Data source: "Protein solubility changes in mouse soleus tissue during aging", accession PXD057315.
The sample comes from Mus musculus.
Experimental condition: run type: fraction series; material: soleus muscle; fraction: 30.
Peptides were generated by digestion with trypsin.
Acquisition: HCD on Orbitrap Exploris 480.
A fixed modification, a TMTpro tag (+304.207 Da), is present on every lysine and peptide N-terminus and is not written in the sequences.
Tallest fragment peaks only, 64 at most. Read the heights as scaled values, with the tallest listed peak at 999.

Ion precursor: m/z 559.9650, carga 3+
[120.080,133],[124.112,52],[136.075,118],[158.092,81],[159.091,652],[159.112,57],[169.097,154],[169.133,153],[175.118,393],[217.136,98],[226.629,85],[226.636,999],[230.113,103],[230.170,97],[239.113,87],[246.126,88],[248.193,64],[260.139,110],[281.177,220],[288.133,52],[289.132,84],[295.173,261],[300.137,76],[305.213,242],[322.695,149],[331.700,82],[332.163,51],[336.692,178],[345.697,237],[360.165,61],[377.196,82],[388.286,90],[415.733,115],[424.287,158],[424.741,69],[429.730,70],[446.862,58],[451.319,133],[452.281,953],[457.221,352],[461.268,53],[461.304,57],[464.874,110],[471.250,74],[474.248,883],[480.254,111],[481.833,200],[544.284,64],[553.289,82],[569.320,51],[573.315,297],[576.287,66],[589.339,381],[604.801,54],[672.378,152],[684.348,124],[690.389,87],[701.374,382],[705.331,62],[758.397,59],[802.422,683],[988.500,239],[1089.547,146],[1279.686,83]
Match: FHTWTQVPAMR [very high, 99%]
Species: Mus musculus
Precursor neutral mass: 1676.873 Da
Order taken from the database: A9-M10
Labelled peaks: immonium F at 120.08; y_1-NH3 at 158.09; immonium W at 159.09; PA internal at 169.10; y_1 at 175.12; TQ internal at 230.11; HT internal at 239.11; TW-CO internal at 260.14; TW internal at 288.13; y_2-NH3 at 289.13; b_2²⁺ at 295.17; PAM internal at 300.14; intact tag at 305.21; b_3-H2O²⁺ at 336.69; b_3²⁺ at 345.70; y_3-NH3 at 360.17; y_3 at 377.20; a_1 at 424.29; b_4-H2O²⁺ at 429.73; b_1 at 452.28; y_4-NH3 at 457.22; y_4 at 474.25; b_5-H2O²⁺ at 480.25; b_6-H2O²⁺ at 544.28; b_6²⁺ at 553.29; y_5 at 573.32; b_2 at 589.34; y_10-H2O²⁺ at 604.80; b_3-H2O at 672.38; y_6-NH3 at 684.35; b_3 at 690.39; y_6 at 701.37; y_7 at 802.42; y_8 at 988.50; y_9 at 1089.55